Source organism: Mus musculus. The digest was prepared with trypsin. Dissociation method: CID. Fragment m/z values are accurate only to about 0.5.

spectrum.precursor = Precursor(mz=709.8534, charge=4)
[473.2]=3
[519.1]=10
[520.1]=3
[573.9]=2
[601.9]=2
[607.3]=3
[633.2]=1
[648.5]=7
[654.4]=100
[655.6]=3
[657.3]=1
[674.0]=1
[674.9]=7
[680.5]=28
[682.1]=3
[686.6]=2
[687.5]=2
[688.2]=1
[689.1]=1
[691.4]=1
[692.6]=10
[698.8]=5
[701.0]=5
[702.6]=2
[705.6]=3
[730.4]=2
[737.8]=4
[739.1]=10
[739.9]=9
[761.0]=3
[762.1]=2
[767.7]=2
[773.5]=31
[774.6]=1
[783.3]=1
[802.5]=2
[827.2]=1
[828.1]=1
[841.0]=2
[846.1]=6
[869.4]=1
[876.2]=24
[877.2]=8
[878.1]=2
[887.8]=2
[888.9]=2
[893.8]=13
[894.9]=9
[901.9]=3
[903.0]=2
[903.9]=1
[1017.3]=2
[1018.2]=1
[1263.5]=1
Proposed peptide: [+229.1629]-SSDLEDNRSEDSVRPWTC[+57.0215]PK[+229.1629]
How sure: 99%
Not ruled out: nothing close
Mods: a TMT 6/10/11-plex tag on the N-terminus, carbamidomethylation on C18 and a TMT 6/10/11-plex tag on K20
Error: -0.6 ppm
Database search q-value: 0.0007
Protein: Signal-induced proliferation-associated 1-like protein 1 (Sipa1l1, Q8C0T5)
Organism: Mus musculus
Peaks accounted for: 473.2 y2, 519.1 b3, 520.1 b3 isotope, 573.9 b8^2+, 654.4 y14^3+, 680.5 y9^2+, 692.6 y15^3+, 737.8 y10^2+, 739.1 b11^2+, 761.0 b5, 762.1 b5 isotope, 773.5 y17^3+, 846.1 y12^2+, 876.2 b6, 877.2 b6 isotope